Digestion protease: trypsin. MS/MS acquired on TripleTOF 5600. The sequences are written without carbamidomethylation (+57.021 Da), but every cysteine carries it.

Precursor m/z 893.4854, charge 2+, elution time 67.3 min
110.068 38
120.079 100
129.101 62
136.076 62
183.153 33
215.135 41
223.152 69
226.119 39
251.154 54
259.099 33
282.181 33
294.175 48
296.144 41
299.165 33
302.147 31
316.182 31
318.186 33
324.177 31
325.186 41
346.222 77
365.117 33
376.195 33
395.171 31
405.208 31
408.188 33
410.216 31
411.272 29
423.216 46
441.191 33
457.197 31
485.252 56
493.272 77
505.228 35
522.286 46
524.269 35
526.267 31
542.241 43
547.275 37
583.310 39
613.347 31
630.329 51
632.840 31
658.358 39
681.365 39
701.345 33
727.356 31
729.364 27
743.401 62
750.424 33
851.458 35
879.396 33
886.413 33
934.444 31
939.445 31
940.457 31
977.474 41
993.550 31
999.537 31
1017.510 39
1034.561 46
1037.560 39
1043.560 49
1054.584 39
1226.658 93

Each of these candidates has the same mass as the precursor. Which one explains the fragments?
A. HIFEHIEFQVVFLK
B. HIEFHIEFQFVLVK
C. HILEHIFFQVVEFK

Select C (HILEHIFFQVVEFK). Matching b and y ions: 1 for A, 1 for B and 9 for C.

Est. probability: 99%
Ion assignments:
110.068  imm H
120.079  imm F
129.101  y1-H2O
223.152  a2
251.154  b2
294.175  y2
346.222  b3-H2O
405.208  y3-H2O
423.216  y3
493.272  b4
522.286  y4
583.310  b9++
630.329  b5
632.840  b10++
743.401  b6
1037.560  b8
1043.560  y8